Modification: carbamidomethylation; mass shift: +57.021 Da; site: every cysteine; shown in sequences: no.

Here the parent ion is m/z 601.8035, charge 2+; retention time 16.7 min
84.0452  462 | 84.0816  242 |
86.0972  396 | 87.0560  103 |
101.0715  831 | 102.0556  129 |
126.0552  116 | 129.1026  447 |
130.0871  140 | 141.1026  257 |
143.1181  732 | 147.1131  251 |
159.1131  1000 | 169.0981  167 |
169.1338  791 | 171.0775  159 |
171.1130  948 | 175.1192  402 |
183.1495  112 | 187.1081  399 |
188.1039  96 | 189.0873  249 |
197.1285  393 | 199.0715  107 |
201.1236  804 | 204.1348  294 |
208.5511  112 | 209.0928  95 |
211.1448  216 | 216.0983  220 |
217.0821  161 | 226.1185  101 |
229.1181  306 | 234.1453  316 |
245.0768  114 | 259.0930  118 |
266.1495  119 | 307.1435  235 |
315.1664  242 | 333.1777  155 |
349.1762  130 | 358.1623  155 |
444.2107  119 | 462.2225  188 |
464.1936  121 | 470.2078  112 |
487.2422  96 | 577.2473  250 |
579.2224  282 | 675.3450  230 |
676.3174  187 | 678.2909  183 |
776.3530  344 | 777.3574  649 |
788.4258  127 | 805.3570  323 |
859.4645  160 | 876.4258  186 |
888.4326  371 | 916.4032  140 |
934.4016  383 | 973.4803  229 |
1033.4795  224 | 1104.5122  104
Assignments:
147.1131 → y_1
234.1453 → y_2
349.1762 → y_3
579.2224 → y_5
678.2909 → y_6
888.4326 → y_8
187.1081 → b_2
315.1664 → b_3
129.1026 → y_1-H2O
130.0871 → y_1-NH3
169.0981 → b_2-H2O
159.1131 → a_2
84.0452 → Q-NH3 immonium
84.0816 → K-NH3 immonium
86.0972 → L/I immonium
101.0715 → Q immonium
Top candidate: SVQPLVDDDSK
How sure: near certain
Modifications: none
Formula: C50H83N13O21
Theoretical neutral mass: 1201.5826 Da
Mass error: +8.1 ppm
Cleavages seen: 7 of 10
Protein: Phosphodiesterase (PDE1B, A0ABI8A2U4)
Residues: 442-452
Precursor neutral mass: 1201.592 Da
Residues the ladder does not order: S1-V2, P4-L5

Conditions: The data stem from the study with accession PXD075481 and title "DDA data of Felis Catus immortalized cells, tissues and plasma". Sample: Felis catus. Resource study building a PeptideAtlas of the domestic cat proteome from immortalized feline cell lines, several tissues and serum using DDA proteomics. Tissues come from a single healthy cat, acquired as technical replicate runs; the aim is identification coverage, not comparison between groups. The protease used was trypsin. The fragmentation method was HCD, and the measurements were made on Q Exactive HF.